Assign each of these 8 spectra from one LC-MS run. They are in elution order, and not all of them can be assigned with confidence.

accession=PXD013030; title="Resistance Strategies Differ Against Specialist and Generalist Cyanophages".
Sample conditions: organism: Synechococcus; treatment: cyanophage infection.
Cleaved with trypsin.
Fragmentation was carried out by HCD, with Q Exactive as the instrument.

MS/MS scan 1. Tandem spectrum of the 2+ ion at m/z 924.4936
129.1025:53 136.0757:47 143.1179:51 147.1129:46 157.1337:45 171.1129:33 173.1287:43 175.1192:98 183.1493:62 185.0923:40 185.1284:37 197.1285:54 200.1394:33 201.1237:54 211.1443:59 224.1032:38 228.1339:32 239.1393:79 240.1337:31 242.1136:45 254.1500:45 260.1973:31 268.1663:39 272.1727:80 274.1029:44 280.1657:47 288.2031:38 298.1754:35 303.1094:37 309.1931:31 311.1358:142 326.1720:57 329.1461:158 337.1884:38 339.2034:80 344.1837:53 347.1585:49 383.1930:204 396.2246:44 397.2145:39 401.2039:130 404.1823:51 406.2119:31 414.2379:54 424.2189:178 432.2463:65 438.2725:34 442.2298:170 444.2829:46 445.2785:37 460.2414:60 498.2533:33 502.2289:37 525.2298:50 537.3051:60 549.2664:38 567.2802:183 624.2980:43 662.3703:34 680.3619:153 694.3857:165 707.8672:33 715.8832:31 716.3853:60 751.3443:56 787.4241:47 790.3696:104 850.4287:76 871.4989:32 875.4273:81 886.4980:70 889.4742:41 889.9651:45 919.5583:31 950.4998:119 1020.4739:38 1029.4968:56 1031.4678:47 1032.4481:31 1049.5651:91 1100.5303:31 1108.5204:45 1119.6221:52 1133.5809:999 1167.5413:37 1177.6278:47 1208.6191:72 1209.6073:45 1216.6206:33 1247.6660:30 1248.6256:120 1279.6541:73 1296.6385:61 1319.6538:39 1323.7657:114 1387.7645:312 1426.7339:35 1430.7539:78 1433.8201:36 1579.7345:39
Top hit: SGTTLPLQVGM(+15.99)SLTANIK with an M+1 precursor
Assignment confidence: 85%
Calculated monoisotopic mass: 1845.9870 Da
Annotation: y1 147.1129; y2 260.1973; y4 445.2785; y9 950.4998; y10 1049.5651; y11 1177.6278; y13 1387.7645; y13^2+ 694.3857; b4 347.1585; b5 460.2414; y1-H2O 129.1025; y9-CH4SO 886.4980; y13-CH4SO 1323.7657; b4-H2O 329.1461; b5-H2O 442.2298; a5 432.2463

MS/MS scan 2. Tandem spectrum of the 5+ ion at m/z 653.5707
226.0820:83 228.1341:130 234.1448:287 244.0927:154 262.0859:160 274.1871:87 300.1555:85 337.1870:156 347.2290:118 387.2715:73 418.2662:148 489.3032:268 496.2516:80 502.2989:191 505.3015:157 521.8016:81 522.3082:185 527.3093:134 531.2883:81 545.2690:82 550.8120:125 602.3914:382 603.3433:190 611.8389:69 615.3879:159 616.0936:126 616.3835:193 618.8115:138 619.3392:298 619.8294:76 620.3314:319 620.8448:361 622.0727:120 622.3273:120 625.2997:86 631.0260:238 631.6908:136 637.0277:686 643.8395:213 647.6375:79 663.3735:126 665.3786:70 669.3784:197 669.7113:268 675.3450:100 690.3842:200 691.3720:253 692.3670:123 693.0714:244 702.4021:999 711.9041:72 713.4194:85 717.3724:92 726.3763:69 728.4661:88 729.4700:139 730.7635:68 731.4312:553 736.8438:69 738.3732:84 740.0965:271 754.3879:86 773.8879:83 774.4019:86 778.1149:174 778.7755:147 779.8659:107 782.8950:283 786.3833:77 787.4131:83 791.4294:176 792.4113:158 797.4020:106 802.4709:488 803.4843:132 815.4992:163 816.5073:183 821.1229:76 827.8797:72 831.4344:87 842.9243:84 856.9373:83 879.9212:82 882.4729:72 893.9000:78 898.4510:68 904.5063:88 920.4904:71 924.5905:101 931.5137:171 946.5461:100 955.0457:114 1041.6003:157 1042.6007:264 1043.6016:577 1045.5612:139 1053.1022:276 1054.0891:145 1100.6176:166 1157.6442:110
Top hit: RPALKPQPEAAAVIHLDTPVLNEAELAAISK with an M+1 precursor
Assignment confidence: 99%
Calculated monoisotopic mass: 3261.8085 Da
Annotation: y2 234.1448; y3 347.2290; y4 418.2662; y5 489.3032; y6 602.3914; y7 731.4312; y8 802.4709; y9 931.5137; y10 1045.5612; b13^2+ 665.3786; b15^3+ 527.3093; b17^2+ 904.5063; b17^3+ 603.3433; b18^2+ 955.0457; b18^3+ 637.0277; b19^3+ 669.3784; b20^2+ 1053.1022; b20^3+ 702.4021; b21^3+ 740.0965; b22^3+ 778.1149; b23^3+ 821.1229; y7-H2O 713.4194; y12-NH3^2+ 620.8448; b21-H2O^2+ 1100.6176; b22-H2O^2+ 1157.6442; int(NE-H2O) 226.0820; int(LN) 228.1341; int(NE) 244.0927; b19^3+ isotope 669.7113

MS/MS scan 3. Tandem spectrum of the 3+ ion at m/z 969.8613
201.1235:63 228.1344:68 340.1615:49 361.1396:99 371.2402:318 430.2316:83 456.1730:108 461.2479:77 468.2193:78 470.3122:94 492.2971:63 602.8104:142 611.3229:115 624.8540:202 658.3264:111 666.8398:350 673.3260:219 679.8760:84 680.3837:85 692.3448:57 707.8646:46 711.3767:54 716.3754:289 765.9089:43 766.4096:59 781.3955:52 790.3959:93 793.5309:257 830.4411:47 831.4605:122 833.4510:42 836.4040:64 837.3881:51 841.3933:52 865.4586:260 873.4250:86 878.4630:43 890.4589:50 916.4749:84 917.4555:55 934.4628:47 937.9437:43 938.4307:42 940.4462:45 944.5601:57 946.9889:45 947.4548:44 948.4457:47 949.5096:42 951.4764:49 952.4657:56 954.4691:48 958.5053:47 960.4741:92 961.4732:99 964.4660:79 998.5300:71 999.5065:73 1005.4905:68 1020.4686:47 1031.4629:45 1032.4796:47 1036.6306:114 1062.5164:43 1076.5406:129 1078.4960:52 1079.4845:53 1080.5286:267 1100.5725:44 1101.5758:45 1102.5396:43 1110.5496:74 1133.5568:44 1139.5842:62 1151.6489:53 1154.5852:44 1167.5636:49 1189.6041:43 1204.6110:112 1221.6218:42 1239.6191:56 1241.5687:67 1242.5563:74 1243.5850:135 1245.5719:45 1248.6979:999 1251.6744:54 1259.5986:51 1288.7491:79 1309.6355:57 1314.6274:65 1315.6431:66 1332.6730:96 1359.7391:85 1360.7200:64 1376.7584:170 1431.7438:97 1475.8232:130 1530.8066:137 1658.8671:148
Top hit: ALLGHPFEPNQQVVQPDGGEPLLVPVR with an M+1 precursor
Assignment confidence: 99%
Calculated monoisotopic mass: 2905.5450 Da
Annotation: y3 371.2402; y4 470.3122; y7 793.5309; y11 1151.6489; y12 1248.6979; y12^2+ 624.8540; y13 1376.7584; y14 1475.8232; b5 492.2971; b8 865.4586; b11 1204.6110; b11^2+ 602.8104; b12 1332.6730; b12^2+ 666.8398; b13 1431.7438; b13^2+ 716.3754; b14 1530.8066; b14^2+ 765.9089; b15 1658.8671; b16^2+ 878.4630; y13-NH3 1359.7391; y13-H2O^2+ 679.8760; b12-NH3 1315.6431; b12-NH3^2+ 658.3264; b13-NH3^2+ 707.8646; int(QV) 228.1344; int(PNQ) 340.1615; int(PDGGE) 456.1730; int(PNQQ) 468.2193; y13-H2O^2+ isotope 680.3837; b14^2+ isotope 766.4096

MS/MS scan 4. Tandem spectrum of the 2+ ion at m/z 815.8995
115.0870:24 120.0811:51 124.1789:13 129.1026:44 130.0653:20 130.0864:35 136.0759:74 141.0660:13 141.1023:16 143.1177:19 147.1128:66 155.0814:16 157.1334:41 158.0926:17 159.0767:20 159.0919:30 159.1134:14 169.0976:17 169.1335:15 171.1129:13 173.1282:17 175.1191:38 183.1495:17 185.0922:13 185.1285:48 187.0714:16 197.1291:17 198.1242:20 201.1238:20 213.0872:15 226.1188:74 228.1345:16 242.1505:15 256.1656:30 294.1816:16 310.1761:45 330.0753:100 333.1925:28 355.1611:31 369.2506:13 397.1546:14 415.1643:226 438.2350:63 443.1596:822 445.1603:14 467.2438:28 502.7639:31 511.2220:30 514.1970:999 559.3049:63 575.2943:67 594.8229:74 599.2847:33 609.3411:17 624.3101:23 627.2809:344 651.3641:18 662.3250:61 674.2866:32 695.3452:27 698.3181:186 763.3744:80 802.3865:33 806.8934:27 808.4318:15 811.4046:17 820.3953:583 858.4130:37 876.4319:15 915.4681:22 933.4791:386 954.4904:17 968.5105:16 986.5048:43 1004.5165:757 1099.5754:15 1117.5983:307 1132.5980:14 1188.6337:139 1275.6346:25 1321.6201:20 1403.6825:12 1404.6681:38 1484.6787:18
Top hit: C(+39.99)DALAIAIGTSHGAYK
Assignment confidence: 70%
Annotation: y1 147.1128; y2 310.1761; y4 438.2350; y5 575.2943; y6 662.3250; y7 763.3744; y8 820.3953; y9 933.4791; y9^2+ 467.2438; y10 1004.5165; y10^2+ 502.7639; y11 1117.5983; y11^2+ 559.3049; y12 1188.6337; y12^2+ 594.8229; y13^2+ 651.3641; b3 330.0753; b4 443.1596; b5 514.1970; b6 627.2809; b7 698.3181; b8 811.4046; b14 1321.6201; b15 1484.6787; y1-H2O 129.1026; y1-NH3 130.0864; y8-H2O 802.3865; y9-H2O 915.4681; y10-H2O 986.5048; a4 415.1643; a6 599.2847; precursor-H2O^2+ 806.8934; int(GT-H2O) 141.0660; int(IG-CO) 143.1177; int(AL-CO) 157.1334; int(GT) 159.0767; int(IG) 171.1129; int(AL) 185.1285; int(DA) 187.0714; int(AIG) 242.1505; int(ALA) 256.1656; int(ALAI) 369.2506; Imm-Y 136.0759

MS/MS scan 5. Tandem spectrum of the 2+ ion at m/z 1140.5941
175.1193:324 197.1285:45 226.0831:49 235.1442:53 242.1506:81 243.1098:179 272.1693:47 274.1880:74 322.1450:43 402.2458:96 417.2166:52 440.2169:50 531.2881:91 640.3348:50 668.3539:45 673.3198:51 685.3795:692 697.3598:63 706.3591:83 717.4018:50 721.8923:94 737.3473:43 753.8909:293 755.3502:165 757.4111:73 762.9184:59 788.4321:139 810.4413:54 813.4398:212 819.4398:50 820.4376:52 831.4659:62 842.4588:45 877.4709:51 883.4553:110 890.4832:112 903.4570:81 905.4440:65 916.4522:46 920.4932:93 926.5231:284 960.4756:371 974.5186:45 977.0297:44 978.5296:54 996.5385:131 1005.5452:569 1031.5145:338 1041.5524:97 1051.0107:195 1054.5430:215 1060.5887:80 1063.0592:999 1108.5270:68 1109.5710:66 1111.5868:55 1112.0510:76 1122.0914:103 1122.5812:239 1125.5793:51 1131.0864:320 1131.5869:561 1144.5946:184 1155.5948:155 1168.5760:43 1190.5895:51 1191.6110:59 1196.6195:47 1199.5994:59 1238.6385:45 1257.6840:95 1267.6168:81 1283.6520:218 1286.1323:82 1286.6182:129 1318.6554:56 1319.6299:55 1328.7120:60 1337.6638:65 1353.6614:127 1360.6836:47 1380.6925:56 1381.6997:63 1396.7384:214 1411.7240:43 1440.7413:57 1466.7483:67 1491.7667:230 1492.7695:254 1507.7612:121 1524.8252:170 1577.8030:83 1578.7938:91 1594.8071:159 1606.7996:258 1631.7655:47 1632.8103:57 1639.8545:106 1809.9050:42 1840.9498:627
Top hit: GPN(+0.98)GLSLDKLQNDIQPWQVR with an M+1 precursor
Assignment confidence: 90%
Calculated monoisotopic mass: 2278.1706 Da
Annotation: y1 175.1193; y2 274.1880; y3 402.2458; y5 685.3795; y6 813.4398; y7 926.5231; y8 1041.5524; y9 1155.5948; y10 1283.6520; y11 1396.7384; y12 1524.8252; y12^2+ 762.9184; y13 1639.8545; y13^2+ 820.4376; y15^2+ 920.4932; y16^2+ 977.0297; y17^2+ 1005.5452; y18^2+ 1063.0592; y19^2+ 1111.5868; b5 440.2169; b7 640.3348; b8 755.3502; b9 883.4553; b10 996.5385; b12 1238.6385; b13 1353.6614; b14 1466.7483; b15 1594.8071; y5-NH3 668.3539; y18-NH3^2+ 1054.5430; b8-H2O 737.3473; b10-H2O 978.5296; precursor-H2O^2+ 1131.0864; precursor-NH3^2+ 1131.5869; int(LQ) 242.1506; int(QN) 243.1098

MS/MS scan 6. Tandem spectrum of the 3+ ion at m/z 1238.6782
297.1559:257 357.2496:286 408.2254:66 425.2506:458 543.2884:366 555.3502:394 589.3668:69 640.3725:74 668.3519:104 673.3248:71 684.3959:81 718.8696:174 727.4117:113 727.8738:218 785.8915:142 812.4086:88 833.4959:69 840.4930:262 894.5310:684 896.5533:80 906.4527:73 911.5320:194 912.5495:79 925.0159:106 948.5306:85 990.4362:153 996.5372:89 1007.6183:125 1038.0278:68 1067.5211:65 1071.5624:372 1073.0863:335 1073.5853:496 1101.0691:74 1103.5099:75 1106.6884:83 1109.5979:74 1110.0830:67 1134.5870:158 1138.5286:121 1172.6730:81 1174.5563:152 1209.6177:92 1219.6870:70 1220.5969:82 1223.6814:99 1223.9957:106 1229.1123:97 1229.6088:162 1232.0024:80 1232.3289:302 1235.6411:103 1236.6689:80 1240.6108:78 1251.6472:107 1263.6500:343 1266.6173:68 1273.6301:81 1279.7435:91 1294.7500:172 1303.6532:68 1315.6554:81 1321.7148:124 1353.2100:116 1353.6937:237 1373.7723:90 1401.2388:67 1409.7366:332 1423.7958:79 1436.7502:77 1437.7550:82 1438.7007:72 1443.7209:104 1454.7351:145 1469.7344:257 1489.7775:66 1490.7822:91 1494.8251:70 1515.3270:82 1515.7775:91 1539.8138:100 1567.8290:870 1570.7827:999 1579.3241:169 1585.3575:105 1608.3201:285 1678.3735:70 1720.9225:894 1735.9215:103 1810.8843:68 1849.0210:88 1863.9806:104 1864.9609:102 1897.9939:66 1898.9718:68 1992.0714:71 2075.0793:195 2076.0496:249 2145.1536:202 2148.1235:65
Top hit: RTGLDALIAC(+57.02)PANTLPAQKPEAEGMVIPIEPTPLK with an M+2 precursor
Assignment confidence: 90%
Calculated monoisotopic mass: 3710.9739 Da
Annotation: y3 357.2496; y5 555.3502; y6 684.3959; y8 894.5310; y9 1007.6183; y10 1106.6884; y12 1294.7500; y13 1423.7958; y14 1494.8251; y16 1720.9225; y17 1849.0210; y17^2+ 925.0159; y20 2145.1536; y20^2+ 1073.0863; y26^2+ 1401.2388; y27^2+ 1436.7502; y30^2+ 1585.3575; b5 543.2884; b7 727.4117; b8 840.4930; b9 911.5320; b10 1071.5624; b13 1353.6937; b14 1454.7351; b14^2+ 727.8738; b15 1567.8290; b17 1735.9215; b18 1863.9806; b19 1992.0714; b19^2+ 996.5372; b21^2+ 1109.5979; b23^2+ 1209.6177; b25^2+ 1303.6532; b27^2+ 1409.7366; b30^2+ 1579.3241; b32^2+ 1678.3735; b13-H2O^2+ 668.3519; b14-H2O^2+ 718.8696; b21-NH3^2+ 1101.0691; precursor-H2O^3+ 1232.0024; precursor-NH3^3+ 1232.3289; int(PAQ) 297.1559; int(PAQK) 425.2506; y20^2+ isotope 1073.5853

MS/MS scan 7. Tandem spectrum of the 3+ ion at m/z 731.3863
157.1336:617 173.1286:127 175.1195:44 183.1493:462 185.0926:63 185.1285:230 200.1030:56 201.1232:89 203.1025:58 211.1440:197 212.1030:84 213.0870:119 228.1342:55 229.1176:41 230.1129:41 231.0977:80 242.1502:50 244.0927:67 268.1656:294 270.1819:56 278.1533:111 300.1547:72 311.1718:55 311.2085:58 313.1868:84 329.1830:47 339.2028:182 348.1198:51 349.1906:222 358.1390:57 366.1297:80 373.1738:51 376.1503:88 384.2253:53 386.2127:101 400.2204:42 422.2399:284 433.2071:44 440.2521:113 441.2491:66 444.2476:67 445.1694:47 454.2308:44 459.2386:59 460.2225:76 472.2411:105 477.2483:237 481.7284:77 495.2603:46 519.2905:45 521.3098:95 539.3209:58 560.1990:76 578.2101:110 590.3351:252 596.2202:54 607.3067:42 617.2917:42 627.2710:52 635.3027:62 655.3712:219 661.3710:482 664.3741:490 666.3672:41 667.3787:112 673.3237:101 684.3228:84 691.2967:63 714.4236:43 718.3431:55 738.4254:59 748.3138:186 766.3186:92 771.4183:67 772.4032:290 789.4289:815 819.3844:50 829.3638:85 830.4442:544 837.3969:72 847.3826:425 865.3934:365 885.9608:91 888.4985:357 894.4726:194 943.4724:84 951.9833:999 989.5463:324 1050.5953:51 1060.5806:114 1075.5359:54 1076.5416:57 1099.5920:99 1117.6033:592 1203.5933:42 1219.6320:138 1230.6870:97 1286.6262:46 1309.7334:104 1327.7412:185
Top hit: ETYN(+0.98)SLGVPIGATVQAIQAMK
Assignment confidence: 90%
Calculated monoisotopic mass: 2191.1195 Da
Precursor error: +8.0 ppm
Annotation: y2 278.1533; y3 349.1906; y4 477.2483; y5 590.3351; y6 661.3710; y7 789.4289; y8 888.4985; y9 989.5463; y10 1060.5806; y11 1117.6033; y12 1230.6870; y13 1327.7412; y13^2+ 664.3741; b2 231.0977; b5 596.2202; b7 766.3186; b8 865.3934; b10 1075.5359; b12 1203.5933; y4-H2O 459.2386; y4-NH3 460.2225; y7-NH3 772.4032; y11-H2O 1099.5920; y13-H2O 1309.7334; y13-H2O^2+ 655.3712; b2-H2O 213.0870; b3-H2O 376.1503; b5-H2O 578.2101; b6-H2O 691.2967; b7-H2O 748.3138; b8-H2O 847.3826; b13-H2O 1286.6262; a2 203.1025; a8 837.3969; int(AI-CO) 157.1336; int(SL-CO) 173.1286; int(PI-CO) 183.1493; int(AI) 185.1285; int(QA) 200.1030; int(SL) 201.1232; int(PI) 211.1440; int(GAT-H2O) 212.1030; int(VQ) 228.1342; int(GAT) 230.1129; int(IQ) 242.1502; int(PIG) 268.1656; int(LGV) 270.1819; int(TVQ-H2O) 311.1718; int(QAI) 313.1868; int(TVQ) 329.1830; int(PIGA) 339.2028; int(YN(+0.98)S-H2O) 348.1198; int(YN(+0.98)S) 366.1297; int(N(+0.98)SLG) 373.1738; int(AIQA) 384.2253; int(ATVQ) 400.2204; int(PIGAT) 440.2521; int(QAIQ) 441.2491; int(PIGATV) 539.3209; b10 isotope 1076.5416

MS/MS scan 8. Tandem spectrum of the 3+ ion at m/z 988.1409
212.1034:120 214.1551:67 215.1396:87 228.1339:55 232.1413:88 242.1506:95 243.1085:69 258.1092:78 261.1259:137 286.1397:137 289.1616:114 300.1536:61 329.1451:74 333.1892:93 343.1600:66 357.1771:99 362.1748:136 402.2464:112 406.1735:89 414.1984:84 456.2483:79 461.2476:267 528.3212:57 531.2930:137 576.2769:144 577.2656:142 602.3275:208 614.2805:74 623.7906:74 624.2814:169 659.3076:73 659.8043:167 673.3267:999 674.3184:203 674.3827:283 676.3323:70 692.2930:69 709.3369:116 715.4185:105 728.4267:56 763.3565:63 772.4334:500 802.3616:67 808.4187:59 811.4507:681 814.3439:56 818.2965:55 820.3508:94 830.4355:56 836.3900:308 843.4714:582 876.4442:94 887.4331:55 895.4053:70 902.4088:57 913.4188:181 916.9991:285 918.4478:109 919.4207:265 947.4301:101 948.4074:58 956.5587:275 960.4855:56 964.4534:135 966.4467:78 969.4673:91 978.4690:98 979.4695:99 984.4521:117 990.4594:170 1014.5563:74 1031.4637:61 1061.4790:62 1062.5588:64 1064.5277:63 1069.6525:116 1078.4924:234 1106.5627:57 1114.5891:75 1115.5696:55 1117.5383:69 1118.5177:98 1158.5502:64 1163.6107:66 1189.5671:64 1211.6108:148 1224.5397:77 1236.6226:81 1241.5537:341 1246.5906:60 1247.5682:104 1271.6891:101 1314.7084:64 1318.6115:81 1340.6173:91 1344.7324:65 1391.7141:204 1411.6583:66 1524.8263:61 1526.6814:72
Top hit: M(+31.99)ITYC(+57.02)LVAGGTGPM(+15.99)DDYLIAGLAEINR
Assignment confidence: 80%
Annotation: y2 289.1616; y3 402.2464; y4 531.2930; y5 602.3275; y6 715.4185; y7 772.4334; y8 843.4714; y9 956.5587; y10 1069.6525; y23^2+ 1211.6108; b6 814.3439; b7 913.4188; b8 984.4521; b7-H2O 895.4053; b8-H2O 966.4467; int(VAG) 228.1339; int(IAG) 242.1506; int(EIN) 357.1771